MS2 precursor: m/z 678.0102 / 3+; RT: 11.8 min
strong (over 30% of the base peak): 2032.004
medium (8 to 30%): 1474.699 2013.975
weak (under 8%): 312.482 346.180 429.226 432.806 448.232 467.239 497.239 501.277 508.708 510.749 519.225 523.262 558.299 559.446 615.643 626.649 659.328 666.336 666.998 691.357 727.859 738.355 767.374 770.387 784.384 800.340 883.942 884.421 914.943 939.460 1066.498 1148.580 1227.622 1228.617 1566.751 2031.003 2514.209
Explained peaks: no assignments
Ranking: unidentified

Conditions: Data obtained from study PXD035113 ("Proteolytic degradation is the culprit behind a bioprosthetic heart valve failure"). This one is from Homo sapiens. Digestion of the proteins employed trypsin. Recorded on maXis.